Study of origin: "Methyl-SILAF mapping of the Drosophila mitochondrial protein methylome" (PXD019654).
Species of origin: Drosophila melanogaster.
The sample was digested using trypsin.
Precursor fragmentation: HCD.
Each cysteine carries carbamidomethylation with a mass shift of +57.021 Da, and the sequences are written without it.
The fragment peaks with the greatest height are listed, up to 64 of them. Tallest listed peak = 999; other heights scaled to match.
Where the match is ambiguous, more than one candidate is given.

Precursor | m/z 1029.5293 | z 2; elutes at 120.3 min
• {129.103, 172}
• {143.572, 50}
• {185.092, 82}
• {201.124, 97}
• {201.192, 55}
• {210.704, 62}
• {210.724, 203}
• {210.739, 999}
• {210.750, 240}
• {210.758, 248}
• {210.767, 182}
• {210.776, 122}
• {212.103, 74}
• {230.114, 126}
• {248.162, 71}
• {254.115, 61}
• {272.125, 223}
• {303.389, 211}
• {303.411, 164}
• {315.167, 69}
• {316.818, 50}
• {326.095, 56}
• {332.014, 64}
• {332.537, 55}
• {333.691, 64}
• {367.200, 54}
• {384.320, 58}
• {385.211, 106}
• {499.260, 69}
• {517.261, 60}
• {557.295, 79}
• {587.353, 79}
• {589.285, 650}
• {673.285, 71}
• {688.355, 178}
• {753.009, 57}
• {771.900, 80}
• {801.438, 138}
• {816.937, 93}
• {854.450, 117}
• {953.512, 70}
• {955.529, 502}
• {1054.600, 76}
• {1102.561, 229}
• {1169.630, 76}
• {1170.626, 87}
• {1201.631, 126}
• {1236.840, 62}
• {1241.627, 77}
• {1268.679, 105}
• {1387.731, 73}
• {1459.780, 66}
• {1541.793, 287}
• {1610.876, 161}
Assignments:
129.103	y1-H2O
185.092	b2-H2O
248.162	y2
272.125	b3-H2O
315.167	internal SIN
385.211	b4-H2O
517.261	b5
589.285	y5
688.355	y6
801.438	y7
1102.561	y10
1201.631	y11
1541.793	y14
Top hit: TTSINPGWVATEIVPDETK (prob. 90%)
Modifications: none
Elemental formula: C91H144N22O32
Monoisotopic mass: 2057.0317 Da
Error: +6.0 ppm
Backbone bonds with an ion: 7 of 18
Precursor neutral mass: 2057.044 Da